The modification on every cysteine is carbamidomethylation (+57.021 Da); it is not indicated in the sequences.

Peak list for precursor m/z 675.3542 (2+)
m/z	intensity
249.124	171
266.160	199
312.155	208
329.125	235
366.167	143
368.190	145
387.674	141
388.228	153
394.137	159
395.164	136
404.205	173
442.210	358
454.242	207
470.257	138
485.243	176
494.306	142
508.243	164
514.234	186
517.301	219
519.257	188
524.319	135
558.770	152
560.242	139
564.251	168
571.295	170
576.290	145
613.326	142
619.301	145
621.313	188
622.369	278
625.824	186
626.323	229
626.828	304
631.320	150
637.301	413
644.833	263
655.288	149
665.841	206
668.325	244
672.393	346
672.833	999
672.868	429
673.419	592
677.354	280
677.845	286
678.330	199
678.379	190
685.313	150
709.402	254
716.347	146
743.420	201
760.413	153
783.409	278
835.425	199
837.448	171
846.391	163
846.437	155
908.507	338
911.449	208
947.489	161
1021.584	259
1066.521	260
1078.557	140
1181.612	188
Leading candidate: PACLAQSPQLHK
Conf.: almost certain, 99%
Elemental formula: C58H96N18O17S
Theoretical neutral mass: 1348.6922 Da
Intensity explained: 20%
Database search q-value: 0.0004
Observed mass: 1348.694 Da
Specificity: one end was not made by the enzyme
Fragment annotation:
- y2-H2O+, 266.160
- b3+, 329.125
- b4+, 442.210
- y5+, 622.369
- y11++, 626.828
- y6+, 709.402
- y7+, 837.448
- y8+, 908.507
- y9+, 1021.584
- b10+, 1066.521
- y10+, 1181.612

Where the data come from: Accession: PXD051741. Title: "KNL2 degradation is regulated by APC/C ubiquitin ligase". The sample was obtained from Arabidopsis thaliana. GS-tagged KNL2 was affinity-purified on IgG magnetic beads from PSB-D cell extracts, separated by SDS-PAGE, and the gel lanes were sliced and digested in-gel with trypsin. Peptides were run on a C18 nanoLC coupled to a maXis plus UHR-QTOF with DDA and CID. Sample conditions: extract: IgG bead affinity purification, in-gel tryptic digest. Proteins were subjected to digestion with trypsin. Instrument of acquisition: maXis.